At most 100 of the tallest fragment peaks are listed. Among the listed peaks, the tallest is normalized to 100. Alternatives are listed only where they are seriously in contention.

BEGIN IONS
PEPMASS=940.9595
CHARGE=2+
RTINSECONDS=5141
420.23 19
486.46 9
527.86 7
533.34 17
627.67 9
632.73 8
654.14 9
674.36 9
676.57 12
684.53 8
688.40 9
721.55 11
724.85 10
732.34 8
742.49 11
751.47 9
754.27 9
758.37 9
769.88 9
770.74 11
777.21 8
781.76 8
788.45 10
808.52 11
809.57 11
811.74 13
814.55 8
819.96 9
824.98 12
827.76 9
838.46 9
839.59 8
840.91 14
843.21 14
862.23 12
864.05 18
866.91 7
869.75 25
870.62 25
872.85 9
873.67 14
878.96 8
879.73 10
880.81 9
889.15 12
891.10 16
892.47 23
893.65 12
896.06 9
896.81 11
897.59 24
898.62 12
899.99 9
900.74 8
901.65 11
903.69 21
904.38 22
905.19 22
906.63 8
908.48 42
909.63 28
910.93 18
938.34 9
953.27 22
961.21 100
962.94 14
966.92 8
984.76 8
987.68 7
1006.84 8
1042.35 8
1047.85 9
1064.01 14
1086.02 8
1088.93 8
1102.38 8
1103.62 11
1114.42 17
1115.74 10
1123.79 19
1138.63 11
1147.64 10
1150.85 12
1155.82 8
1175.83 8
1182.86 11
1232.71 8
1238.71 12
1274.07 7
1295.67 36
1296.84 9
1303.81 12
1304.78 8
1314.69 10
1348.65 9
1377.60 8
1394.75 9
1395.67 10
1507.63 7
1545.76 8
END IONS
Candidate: ELMIVGDGM[Oxidation]DATVITGSR
P(correct): 90%
Formula: C77H133N21O29S2
Theoretical neutral mass: 1879.9019 Da
Precursor error: +1.3 ppm
Matched intensity: 11%
Bonds covered: 8 of 17
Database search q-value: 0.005
Observed mass: 1879.904 Da
Matched peaks: 1295.67 y13; 420.23 y4; 533.34 y5; 1238.71 y12; 758.37 b7; 1394.75 y14; 819.96 y16(2+); 1348.65 b13; 1296.84 y13 isotope; 1377.60 y14-NH3; 1507.63 y15

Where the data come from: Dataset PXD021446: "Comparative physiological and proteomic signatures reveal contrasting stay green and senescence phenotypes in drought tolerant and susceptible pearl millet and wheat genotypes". Species in the dataset: Triticum aestivum and [Pennisetum] glaucum subsp. monodii. The sample: extract: total protein, SDS-PAGE pre-fractionated, in-gel tryptic digest. Digestion: trypsin. Acquired on LTQ Orbitrap Elite with CID. Fragment m/z values are accurate only to about 0.5.